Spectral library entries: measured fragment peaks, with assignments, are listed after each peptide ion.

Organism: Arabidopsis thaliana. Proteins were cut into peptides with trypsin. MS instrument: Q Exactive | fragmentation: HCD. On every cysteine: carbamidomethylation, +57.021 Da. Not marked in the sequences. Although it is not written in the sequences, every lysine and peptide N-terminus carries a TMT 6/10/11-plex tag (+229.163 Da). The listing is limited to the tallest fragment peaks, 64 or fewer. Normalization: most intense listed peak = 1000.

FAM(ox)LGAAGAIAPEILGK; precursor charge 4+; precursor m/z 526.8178
1880.305 <60>
1036.587 <65> [b9 isotope]
1035.571 <141> [b9]
972.552 <63>
886.594 <71>
885.573 <88> [y6]
836.467 <90> [b6]
765.428 <111> [b5]
728.431 <131>
667.206 <66>
659.482 <125> [y4]
595.318 <255> [b3]
546.389 <350> [y3]
518.287 <79>
482.771 <231>
463.319 <54>
453.252 <129>
448.286 <164> [b2]
443.298 <69> [y6++]
433.305 <1000> [y2]
418.742 <153>
383.218 <329>
376.282 <192> [y1]
355.206 <93>
354.704 <62>
298.164 <164>
242.156 <74> [internal LGA]
230.174 <120> [whole tag]
227.106 <262> [internal PE]
226.713 <996>
224.258 <48>
199.111 <113> [internal PE-CO]
120.083 <103> [Imm-F]
Chance of being right: 99%

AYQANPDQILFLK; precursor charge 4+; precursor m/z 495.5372
1117.523 <87>
990.513 <69>
989.487 <123> [b7]
777.409 <565> [b5]
760.386 <71> [b5-NH3]
749.508 <149> [y4]
702.398 <101>
663.359 <317> [b4]
636.427 <642> [y3]
592.326 <406> [b3]
550.761 <123>
489.356 <772> [y2]
488.346 <69>
486.733 <143>
481.294 <285>
464.268 <363> [b2]
454.223 <76> [internal PDQI]
376.274 <1000> [y1]
343.253 <71>
341.143 <637> [internal PDQ]
301.206 <231> [b1]
269.087 <107>
244.092 <53> [internal DQ]
233.164 <64>
230.170 <297> [whole tag]
230.112 <145>
226.738 <259>
226.706 <407>
213.087 <214> [internal PD]
210.580 <52>
175.118 <54>
150.057 <63>
141.066 <78>
136.075 <116> [Imm-Y]
133.812 <48>
120.080 <984> [Imm-F]
110.071 <72>
Chance of being right: 99%

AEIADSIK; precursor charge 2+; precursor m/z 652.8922
1149.654 <624>
1148.654 <362>
1147.659 <66>
1132.640 <79>
1131.644 <66>
1130.656 <56>
1078.613 <49>
1077.627 <132>
1076.611 <44>
1006.581 <113>
1005.583 <77>
978.484 <50>
949.516 <50>
948.525 <36>
931.506 <99>
930.522 <50>
920.445 <78>
919.444 <42>
913.505 <51>
912.499 <43>
903.522 <61>
877.549 <91>
876.540 <70>
875.540 <35> [y6]
818.435 <196>
817.428 <186>
816.429 <69> [b6]
800.421 <37>
763.454 <159>
762.453 <71> [y5]
730.397 <383>
729.397 <227> [b5]
692.419 <86>
691.417 <51> [y4]
654.887 <204>
644.889 <98>
631.372 <44>
615.371 <92>
614.369 <40> [b4]
577.392 <338>
576.389 <321> [y3]
544.332 <146>
543.333 <145> [b3]
515.334 <75> [a3]
489.358 <73> [y2]
430.247 <399> [b2]
402.251 <117> [a2]
387.270 <41>
376.274 <410> [y1]
343.253 <40>
329.239 <40>
325.674 <54>
301.205 <240> [b1]
273.211 <143> [a1]
248.180 <107>
230.169 <1000> [whole tag]
226.720 <226>
188.159 <95>
186.152 <37>
175.156 <63>
175.118 <117>
173.149 <54>
136.075 <43>
110.071 <61>
Chance of being right: 99%

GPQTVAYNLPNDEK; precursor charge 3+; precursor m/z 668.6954
1182.615 <102>
1179.641 <224>
1178.623 <187>
1177.628 <180>
1117.666 <115>
1114.670 <117>
1060.552 <285> [b8]
947.514 <67> [b7 isotope]
946.523 <203> [b7]
929.548 <98>
925.014 <62>
924.058 <62>
918.509 <67> [a7]
880.476 <58>
855.481 <73>
831.437 <691> [y5]
783.453 <648> [b6]
745.370 <57>
734.380 <215> [y4]
717.391 <173>
712.415 <422> [b5]
702.397 <121>
684.442 <180>
645.371 <66>
636.401 <1000>
620.342 <151> [y3]
613.346 <486> [b4]
604.292 <67>
602.280 <58>
595.337 <215> [b4-H2O]
593.382 <167>
588.348 <64>
569.327 <66>
564.846 <62>
558.344 <59>
555.410 <99>
532.367 <68>
512.301 <162> [b3]
505.314 <365> [y2]
456.337 <106>
433.296 <80>
416.220 <225> [y5++]
392.230 <72>
381.140 <60>
376.273 <467> [y1]
356.713 <149>
347.704 <210>
343.253 <166>
329.237 <73>
315.259 <94>
301.242 <72>
298.173 <132>
278.113 <156>
248.180 <386>
230.169 <927> [whole tag]
226.714 <556>
212.103 <108>
207.113 <94>
176.158 <64>
175.118 <208>
169.096 <112>
136.075 <628> [Imm-Y]
120.081 <121>
110.071 <119>
Chance of being right: 99%

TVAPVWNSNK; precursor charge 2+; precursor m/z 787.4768
1502.124 <82>
1417.809 <214>
1416.835 <329>
1415.828 <132>
1399.817 <125>
1344.793 <87>
1144.657 <134> [y8]
1085.626 <90>
1073.621 <297> [y7]
1056.591 <99> [y7-NH3]
956.562 <104>
877.492 <98> [y5]
843.472 <122>
815.470 <74>
778.978 <115> [precursor-H2O++ isotope]
778.470 <92> [precursor-H2O++]
744.411 <103>
697.462 <104> [b5]
691.407 <159> [y4]
630.370 <206>
628.356 <103>
618.416 <73>
577.364 <127> [y3]
501.333 <340> [b3]
473.334 <79> [a3]
430.297 <326> [b2]
422.232 <62>
412.284 <103> [b2-H2O]
402.295 <95>
376.284 <391> [y1]
331.226 <258> [b1]
303.227 <123> [a1]
273.218 <81>
268.102 <66>
248.185 <220>
230.174 <1000> [whole tag]
226.731 <434>
226.701 <105>
175.161 <91>
175.123 <135>
136.078 <70>
120.083 <60>
117.848 <64>
Chance of being right: 99%